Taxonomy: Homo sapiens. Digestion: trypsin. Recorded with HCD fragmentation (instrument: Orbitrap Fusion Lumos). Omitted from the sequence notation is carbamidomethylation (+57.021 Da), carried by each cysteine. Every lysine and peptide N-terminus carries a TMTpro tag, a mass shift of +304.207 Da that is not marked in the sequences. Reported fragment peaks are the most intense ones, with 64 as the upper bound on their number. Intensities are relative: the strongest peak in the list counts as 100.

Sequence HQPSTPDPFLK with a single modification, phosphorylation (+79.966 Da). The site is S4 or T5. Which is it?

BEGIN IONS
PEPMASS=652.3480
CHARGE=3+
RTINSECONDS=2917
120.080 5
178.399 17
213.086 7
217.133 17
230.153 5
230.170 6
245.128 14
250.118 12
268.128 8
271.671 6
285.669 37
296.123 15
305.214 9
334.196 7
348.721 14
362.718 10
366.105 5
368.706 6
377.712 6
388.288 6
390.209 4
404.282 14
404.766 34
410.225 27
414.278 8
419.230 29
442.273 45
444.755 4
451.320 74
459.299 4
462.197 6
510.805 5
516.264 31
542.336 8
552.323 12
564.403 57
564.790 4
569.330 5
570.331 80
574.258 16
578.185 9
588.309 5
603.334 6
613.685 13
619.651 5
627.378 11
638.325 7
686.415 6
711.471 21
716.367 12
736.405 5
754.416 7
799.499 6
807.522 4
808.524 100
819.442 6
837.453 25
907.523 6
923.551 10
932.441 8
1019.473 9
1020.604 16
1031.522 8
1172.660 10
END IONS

For b4++ at 377.712 and b4 at 754.416, T5 gives a match and placement on S4 gives none. Assigned site T5: HQPST[Phospho]PDPFLK.

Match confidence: 90%
Could also be: HQPS[Phospho]TPDPFLK	10%
Peak annotations under the best match: 120.08 imm F | 213.09 internal PD | 217.13 internal PF-CO | 245.13 internal PF | 285.67 b2++ | 305.21 cleaved tag | 334.20 b3++ | 366.11 internal PST[Phospho] | 368.71 b4-H2O++ | 377.71 b4++ | 404.77 y4++ | 414.28 a1 | 419.23 b5-H3PO4++ | 442.27 b1 | 451.32 y1 | 510.81 y6++ | 542.34 a2 | 552.32 b2-H2O | 564.40 y2 | 570.33 b2 | 574.26 b7++ | 578.19 internal PST[Phospho]PD | 711.47 y3 | 736.41 b4-H2O | 754.42 b4 | 808.52 y4 | 837.45 b5-H3PO4 | 923.55 y5 | 1020.60 y6